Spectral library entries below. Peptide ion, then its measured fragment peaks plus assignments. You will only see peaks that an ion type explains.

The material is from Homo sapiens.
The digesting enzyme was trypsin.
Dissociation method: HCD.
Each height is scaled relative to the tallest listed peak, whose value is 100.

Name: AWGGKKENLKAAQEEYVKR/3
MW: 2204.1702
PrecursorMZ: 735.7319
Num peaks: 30
159.092 18 immonium W
175.119 72 y1
186.124 13 internal GK
230.129 89 a2
243.145 12 internal GGK
258.124 58 b2
547.286 13 y9²⁺
556.815 31 b10²⁺
565.346 21 y4
583.331 20 b11-H2O²⁺
583.824 13 b11-NH3²⁺
592.332 29 b11²⁺
611.334 21 y10²⁺
627.849 14 b12²⁺
628.353 15 b6
650.024 43 y17³⁺
694.390 31 y5
712.050 30 y18³⁺
730.057 23 prec-NH3³⁺
789.416 14 y13²⁺
823.431 54 y6
853.463 35 y14²⁺
946.014 13 y16²⁺
951.488 33 y7
966.030 19 y17-NH3²⁺
974.535 100 y17²⁺
984.524 16 b9
1022.529 76 y8
1093.562 89 y9
1221.659 13 y10
Confidence in the match: 99%

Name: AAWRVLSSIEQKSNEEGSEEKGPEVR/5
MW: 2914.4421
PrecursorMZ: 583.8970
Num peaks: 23
101.071 19 immonium Q
102.055 48 immonium E
115.087 73 a2
143.082 40 b2
159.092 22 immonium W
175.119 24 y1
274.187 66 y2
343.204 18 y6²⁺
398.718 16 y7-H2O²⁺
485.258 21 b4
500.283 26 y4
544.273 38 y10²⁺
557.304 100 y5
608.794 18 y11²⁺
644.637 17 y17³⁺
682.336 16 y18³⁺
697.418 24 b6
740.347 21 y20³⁺
773.854 56 y14²⁺
814.451 17 y7
837.898 33 y15²⁺
853.469 22 b8-H2O
871.477 39 b8
Confidence in the match: 99%

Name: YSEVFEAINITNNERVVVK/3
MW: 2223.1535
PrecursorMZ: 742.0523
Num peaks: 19
120.080 22 immonium F
136.075 100 immonium Y
147.112 16 y1
201.123 9 internal EV-CO
223.106 29 a2
229.117 10 internal EV
233.092 16 b2-H2O
246.181 13 y2
251.100 26 b2
277.117 8 internal FE
348.156 14 internal FEA
362.132 25 b3-H2O
380.143 25 b3
699.901 9 y12²⁺
799.946 20 y14²⁺
873.474 81 y15²⁺
1031.046 18 y18²⁺
1058.585 25 y9
1285.710 18 y11
Confidence in the match: 99%